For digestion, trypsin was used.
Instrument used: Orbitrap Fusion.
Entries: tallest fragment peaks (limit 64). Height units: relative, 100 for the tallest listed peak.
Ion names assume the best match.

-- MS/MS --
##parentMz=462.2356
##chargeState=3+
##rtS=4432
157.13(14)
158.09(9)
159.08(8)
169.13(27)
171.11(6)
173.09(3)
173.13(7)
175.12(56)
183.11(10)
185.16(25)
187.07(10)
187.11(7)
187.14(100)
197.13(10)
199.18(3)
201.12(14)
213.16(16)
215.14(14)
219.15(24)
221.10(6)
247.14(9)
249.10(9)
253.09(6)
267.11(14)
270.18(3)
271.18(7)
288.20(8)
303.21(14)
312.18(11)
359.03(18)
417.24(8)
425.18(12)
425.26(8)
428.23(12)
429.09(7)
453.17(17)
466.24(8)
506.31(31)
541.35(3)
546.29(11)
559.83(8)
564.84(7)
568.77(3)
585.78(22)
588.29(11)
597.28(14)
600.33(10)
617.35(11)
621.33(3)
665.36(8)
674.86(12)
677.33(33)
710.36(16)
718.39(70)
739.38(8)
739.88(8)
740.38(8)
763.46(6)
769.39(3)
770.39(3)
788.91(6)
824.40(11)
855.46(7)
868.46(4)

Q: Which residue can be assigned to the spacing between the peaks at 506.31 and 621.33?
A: The difference is 115.02, which corresponds to aspartate (D), residue mass 115.03.

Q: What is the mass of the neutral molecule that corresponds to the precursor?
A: Multiplying (m/z − 1.00728) by 3 gives a neutral mass of 1383.685 Da.

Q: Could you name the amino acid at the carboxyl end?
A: R = arginine.

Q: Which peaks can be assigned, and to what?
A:
158.09: y(1)-NH3
175.12: y(1)
187.14: a(2)
197.13: b(2)-H2O
215.14: b(2)
271.18: y(2)-NH3
288.20: y(2)
428.23: y(7)++
453.17: int. GEEH
506.31: y(4)
585.78: y(10)++
621.33: y(5)
718.39: y(6)

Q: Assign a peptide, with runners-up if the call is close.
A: TLGEEHPDFAIR
Match confidence: fairly high

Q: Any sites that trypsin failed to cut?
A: The peptide contains none.

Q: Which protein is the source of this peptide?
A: TPR domain protein (SPO1186, Q5LU72, Ruegeria pomeroyi), residues 266 to 277.

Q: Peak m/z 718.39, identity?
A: The ion y(6) gives the peak at m/z 718.39; it corresponds to the last 6 residues (PDFAIR), charge 1+.